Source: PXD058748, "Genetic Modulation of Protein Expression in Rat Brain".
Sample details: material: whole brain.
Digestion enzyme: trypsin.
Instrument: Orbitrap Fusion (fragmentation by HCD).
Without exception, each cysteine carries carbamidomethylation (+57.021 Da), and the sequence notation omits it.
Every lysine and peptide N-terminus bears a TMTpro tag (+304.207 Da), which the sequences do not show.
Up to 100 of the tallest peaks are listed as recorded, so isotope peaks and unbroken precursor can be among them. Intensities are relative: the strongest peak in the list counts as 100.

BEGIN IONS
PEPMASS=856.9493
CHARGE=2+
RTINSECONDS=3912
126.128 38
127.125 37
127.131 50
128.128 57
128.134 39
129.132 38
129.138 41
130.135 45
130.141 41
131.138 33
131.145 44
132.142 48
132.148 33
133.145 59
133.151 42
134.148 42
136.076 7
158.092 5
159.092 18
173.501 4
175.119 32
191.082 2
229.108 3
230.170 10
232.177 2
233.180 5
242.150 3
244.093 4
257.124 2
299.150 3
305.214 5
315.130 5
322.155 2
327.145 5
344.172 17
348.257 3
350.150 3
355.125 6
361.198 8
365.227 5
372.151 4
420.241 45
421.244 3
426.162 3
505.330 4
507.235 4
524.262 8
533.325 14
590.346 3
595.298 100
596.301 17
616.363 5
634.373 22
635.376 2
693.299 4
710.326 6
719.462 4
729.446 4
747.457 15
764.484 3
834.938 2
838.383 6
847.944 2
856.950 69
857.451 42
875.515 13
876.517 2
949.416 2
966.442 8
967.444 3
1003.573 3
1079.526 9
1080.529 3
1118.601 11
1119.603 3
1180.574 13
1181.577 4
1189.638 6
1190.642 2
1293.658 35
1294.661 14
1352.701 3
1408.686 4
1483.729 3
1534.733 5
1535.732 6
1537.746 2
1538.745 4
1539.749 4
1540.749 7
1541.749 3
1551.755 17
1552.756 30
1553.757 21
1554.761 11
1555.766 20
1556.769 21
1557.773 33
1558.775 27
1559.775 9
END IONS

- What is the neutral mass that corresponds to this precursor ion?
  1711.884 Da, i.e. (m/z − 1.00728) × 2.

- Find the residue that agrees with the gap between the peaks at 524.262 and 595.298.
  The residue matching the gap of 71.036 is alanine (A), residue mass 71.037.

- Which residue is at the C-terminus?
  R, arginine.

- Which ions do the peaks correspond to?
  175.119 y1; 361.198 y2; 524.262 y3; 595.298 y4; 710.326 y5; 838.383 y6; 966.442 y7; 1079.526 y8; 1180.574 y9; 1293.658 y10; 420.241 b1; 533.325 b2; 634.373 b3; 747.457 b4; 875.515 b5; 1003.573 b6; 1118.601 b7; 1189.638 b8; 1352.701 b9; 158.092 y1-17; 344.172 y2-17; 507.235 y3-17; 693.299 y5-17; 949.416 y7-17; 616.363 b3-18; 729.446 b4-18; 505.330 a2; 719.462 a4; 847.944 prec-18^2; 856.950 prec^2; 242.150 internal LQ; 244.093 internal QD; 257.124 internal QQ; 315.130 internal QDA; 322.155 internal YW-28; 350.150 internal YW; 372.151 internal QQD; 136.076 immonium Y; 159.092 immonium W; 305.214 whole tag; 126.128 reporter; 127.125 reporter; 127.131 reporter; 128.128 reporter; 128.134 reporter; 129.132 reporter; 129.138 reporter; 130.135 reporter; 130.141 reporter; 131.138 reporter; 131.145 reporter; 132.142 reporter; 132.148 reporter; 133.145 reporter; 133.151 reporter; 134.148 reporter; 421.244 b1 13C; 596.301 y4 13C; 635.376 b3 13C; 857.451 prec^2 13C; 876.517 b5 13C; 967.444 y7 13C; 1080.529 y8 13C; 1119.603 b7 13C; 1181.577 y9 13C; 1190.642 b8 13C; 1294.661 y10 13C

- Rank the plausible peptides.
  * DITLQQDAYWR (confidence 99%)